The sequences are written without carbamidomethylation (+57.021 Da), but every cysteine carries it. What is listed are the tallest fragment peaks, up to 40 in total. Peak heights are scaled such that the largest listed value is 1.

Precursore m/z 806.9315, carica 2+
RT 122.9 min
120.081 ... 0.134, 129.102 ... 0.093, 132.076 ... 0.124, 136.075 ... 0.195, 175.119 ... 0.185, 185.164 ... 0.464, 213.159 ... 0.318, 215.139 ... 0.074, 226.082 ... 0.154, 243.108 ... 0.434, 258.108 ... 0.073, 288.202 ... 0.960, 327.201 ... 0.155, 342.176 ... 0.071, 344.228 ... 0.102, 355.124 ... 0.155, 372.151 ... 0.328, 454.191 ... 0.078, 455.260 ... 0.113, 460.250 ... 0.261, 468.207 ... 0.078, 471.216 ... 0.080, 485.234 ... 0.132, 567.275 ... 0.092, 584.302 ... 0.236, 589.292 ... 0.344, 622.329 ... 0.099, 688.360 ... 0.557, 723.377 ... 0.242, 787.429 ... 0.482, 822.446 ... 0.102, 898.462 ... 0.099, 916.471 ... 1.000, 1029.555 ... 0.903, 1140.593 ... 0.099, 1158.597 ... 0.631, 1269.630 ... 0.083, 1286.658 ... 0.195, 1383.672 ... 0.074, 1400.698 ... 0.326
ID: IVNQEIEVVEGDIR
Certainty: 99%
Chemical formula: C69H117N19O25 | Calculated monoisotopic mass: 1611.8468 Da | Precursor error: +1.0 ppm | Share of listed intensity explained: 84% | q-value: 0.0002 | Neutral mass: 1611.848 Da
Matched peaks: y8+ 916.471, y2+ 288.202, y9+ 1029.555, y10+ 1158.597, y6+ 688.360, y7+ 787.429, a2+ 185.164, int. NQ 243.108, y5+ 589.292, int. NQE 372.151, y12+ 1400.698, b2+ 213.159, y4+ 460.250, b5+ 584.302, y11+ 1286.658, y1+ 175.119, b3+ 327.201, int. NQEI 485.234, b4+ 455.260, y8-H2O+ 898.462, y10-H2O+ 1140.593, b5-NH3+ 567.275, y11-NH3+ 1269.630, int. VNQE 471.216, y12-NH3+ 1383.672, int. QE 258.108, int. VNQ 342.176

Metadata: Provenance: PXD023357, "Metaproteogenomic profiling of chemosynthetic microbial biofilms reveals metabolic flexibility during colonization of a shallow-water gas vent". The sample: organism: microbial mat metagenome (Epsilon- and Gammaproteobacteria); material: filamentous microbial biofilm; setting: shallow-water marine gas vent, about 3 m depth; extract: total protein, Laemmli buffer and urea, in-gel trypsin digest; method: label-free nanoLC-MS/MS, C18, Q Exactive HF, data-dependent acquisition. The peptides result from digestion with trypsin.